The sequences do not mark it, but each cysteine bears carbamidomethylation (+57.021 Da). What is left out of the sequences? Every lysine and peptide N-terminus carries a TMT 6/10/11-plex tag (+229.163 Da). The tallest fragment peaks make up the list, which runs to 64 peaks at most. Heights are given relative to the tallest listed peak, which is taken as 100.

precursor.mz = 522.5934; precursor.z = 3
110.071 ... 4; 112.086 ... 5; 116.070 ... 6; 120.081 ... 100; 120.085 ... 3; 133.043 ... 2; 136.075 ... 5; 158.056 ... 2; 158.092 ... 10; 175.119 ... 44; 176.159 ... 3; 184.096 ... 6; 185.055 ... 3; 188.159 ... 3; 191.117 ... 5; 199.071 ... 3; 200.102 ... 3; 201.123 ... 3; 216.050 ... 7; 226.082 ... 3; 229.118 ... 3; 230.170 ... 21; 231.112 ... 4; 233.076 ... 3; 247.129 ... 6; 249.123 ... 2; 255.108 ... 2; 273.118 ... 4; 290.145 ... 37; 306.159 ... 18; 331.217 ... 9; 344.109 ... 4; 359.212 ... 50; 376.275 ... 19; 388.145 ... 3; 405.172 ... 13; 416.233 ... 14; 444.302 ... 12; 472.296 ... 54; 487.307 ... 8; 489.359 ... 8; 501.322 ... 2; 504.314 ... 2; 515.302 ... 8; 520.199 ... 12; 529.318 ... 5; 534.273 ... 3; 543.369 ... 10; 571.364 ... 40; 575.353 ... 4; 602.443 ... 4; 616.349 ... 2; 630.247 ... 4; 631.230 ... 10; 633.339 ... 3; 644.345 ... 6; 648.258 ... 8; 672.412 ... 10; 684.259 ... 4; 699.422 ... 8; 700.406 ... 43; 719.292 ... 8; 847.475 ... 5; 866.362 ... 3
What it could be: {"ELVEFAQDDDR": "99%"}
PTMs: only the fixed ones
Formula: C64[13C]4H105N16[15N]O25
Error: +0.7 ppm
Matched intensity: 73%
Bond coverage: 10 of 10
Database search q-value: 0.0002
From protein: Clathrin interactor 1 (CLINT1, Q14677)
Organism: Homo sapiens
Peak annotations:
112.086  imm(R-NH3)
120.081  imm(F)
158.092  y1-NH3
175.119  y1
200.102  internal AQ
201.123  internal VE-CO
229.118  internal VE
230.170  intact tag
273.118  y2-NH3
290.145  y2
331.217  a1
359.212  b1
388.145  y3-NH3
405.172  y3
444.302  a2
472.296  b2
520.199  y4
543.369  a3
571.364  b3
630.247  y5-H2O
631.230  y5-NH3
648.258  y5
672.412  a4
700.406  b4
719.292  y6
847.475  b5
866.362  y7

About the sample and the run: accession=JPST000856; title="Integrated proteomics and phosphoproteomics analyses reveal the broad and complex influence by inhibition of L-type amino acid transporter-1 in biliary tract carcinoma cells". Source species: Homo sapiens. Recorded for this sample: strain: KKU-100; material: biliary tract cancer cells; extract: whole proteome. The peptides result from digestion with trypsin. The spectra were recorded on Q Exactive.